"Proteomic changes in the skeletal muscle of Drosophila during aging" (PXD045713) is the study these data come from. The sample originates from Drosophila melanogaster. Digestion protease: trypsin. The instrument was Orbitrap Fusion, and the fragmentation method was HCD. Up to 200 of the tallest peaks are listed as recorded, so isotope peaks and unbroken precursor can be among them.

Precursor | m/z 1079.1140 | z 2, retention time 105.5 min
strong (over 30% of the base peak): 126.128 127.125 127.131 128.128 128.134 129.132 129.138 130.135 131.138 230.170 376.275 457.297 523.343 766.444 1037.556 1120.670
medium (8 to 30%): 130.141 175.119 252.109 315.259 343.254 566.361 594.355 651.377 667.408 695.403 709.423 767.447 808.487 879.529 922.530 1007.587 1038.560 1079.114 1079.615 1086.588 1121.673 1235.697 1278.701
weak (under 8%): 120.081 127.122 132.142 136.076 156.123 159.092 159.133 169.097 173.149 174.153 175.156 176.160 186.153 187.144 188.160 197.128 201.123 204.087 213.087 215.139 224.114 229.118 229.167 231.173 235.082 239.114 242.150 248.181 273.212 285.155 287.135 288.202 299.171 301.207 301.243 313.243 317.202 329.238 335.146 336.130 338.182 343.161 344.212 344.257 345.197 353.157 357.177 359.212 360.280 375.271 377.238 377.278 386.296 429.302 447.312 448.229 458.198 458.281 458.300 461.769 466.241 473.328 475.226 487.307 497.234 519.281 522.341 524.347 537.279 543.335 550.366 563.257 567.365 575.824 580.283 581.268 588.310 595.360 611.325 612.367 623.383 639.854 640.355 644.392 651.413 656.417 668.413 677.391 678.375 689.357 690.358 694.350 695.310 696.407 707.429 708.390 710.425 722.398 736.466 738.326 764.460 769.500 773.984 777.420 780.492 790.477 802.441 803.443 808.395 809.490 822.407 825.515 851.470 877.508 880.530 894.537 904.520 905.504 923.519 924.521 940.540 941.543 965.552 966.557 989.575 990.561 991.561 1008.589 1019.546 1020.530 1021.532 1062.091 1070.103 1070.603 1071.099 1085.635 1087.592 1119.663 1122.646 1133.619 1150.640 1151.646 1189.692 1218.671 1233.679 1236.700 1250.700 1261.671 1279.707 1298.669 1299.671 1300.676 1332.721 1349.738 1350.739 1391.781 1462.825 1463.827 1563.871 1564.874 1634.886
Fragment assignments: F immonium = 120.081, reporter ion = 126.128, reporter ion = 127.122, reporter ion = 127.125, reporter ion = 127.131, reporter ion = 128.128, reporter ion = 128.134, reporter ion = 129.132, reporter ion = 129.138, reporter ion = 130.135, reporter ion = 130.141, reporter ion = 131.138, reporter ion 13C = 132.142, W immonium = 159.092, int(TL-28) = 187.144, int(TL-18) = 197.128, int(DL-28) = 201.123, int(TL) = 215.139, int(NH-28) = 224.114, int(DL) = 229.118, whole tag = 230.170, whole tag 13C = 231.173, int(HT) = 239.114, int(LQ) = 242.150, int(NH) = 252.109, int(QIG) = 299.171, a_1 = 315.259, int(NHT-18) = 335.146, int(LND) = 343.161, b_1 = 343.254, b_1 13C = 344.257, int(NHT) = 353.157, int(DLQ) = 357.177, y_1 = 376.275, y_1 13C = 377.278, a_2 = 429.302, b_2 = 457.297, b_2 13C = 458.300, int(NHTL) = 466.241, b_7^2 = 519.281, y_2 = 523.343, y_2 13C = 524.347, a_3 = 566.361, a_3 13C = 567.365, b_8^2 = 575.824, b_3 = 594.355, b_3 13C = 595.360, b_9^2 = 639.854, b_9^2 13C = 640.355, a_4 = 667.408, a_4 13C = 668.413, b_4-18 = 677.391, b_4-17 = 678.375, b_4 = 695.403, b_4 13C = 696.407, y_3 = 709.423, y_3 13C = 710.425, y_4 = 766.444, y_4 13C = 767.447, a_5 = 780.492, b_5-18 = 790.477, b_5 = 808.487, b_5 13C = 809.490, y_5 = 879.529, y_5 13C = 880.530, a_6 = 894.537, b_6-18 = 904.520, b_6-17 = 905.504, b_6 = 922.530, y_6-17 = 990.561, y_6-17 13C = 991.561, y_6 = 1007.587, y_6 13C = 1008.589, b_7-18 = 1019.546, b_7-17 = 1020.530, b_7-17 13C = 1021.532, b_7 = 1037.556, b_7 13C = 1038.560, p-18^2 = 1070.103, p-17^2 = 1070.603, p-17^2 13C = 1071.099, p^2 = 1079.114, p^2 13C = 1079.615, y_7 = 1120.670, y_7 13C = 1121.673, a_8 = 1122.646, b_8-17 = 1133.619, b_8 = 1150.640, b_8 13C = 1151.646, y_8-17 = 1218.671, y_8 = 1235.697, y_8 13C = 1236.700, a_9 = 1250.700, b_9-17 = 1261.671, b_9 = 1278.701, b_9 13C = 1279.707, y_9-17 = 1332.721, y_9 = 1349.738, y_9 13C = 1350.739, b_10 = 1391.781, y_10 = 1462.825, y_10 13C = 1463.827, y_11 = 1563.871, y_11 13C = 1564.874, b_12 = 1634.886
Peptide call: (tmt)-LNHTLNDLQIGWFK(tmt)
How sure: 0.99
Other possibilities: none
Mods: a TMT 6/10/11-plex tag on the N-terminus and a TMT 6/10/11-plex tag on K14
Formula: C95[13C]8H159N23[15N]2O25
Calculated monoisotopic mass: 2156.2148 Da
Error: -0.6 ppm
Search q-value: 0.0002
Organism: Drosophila melanogaster
Residues whose order the peaks leave open: none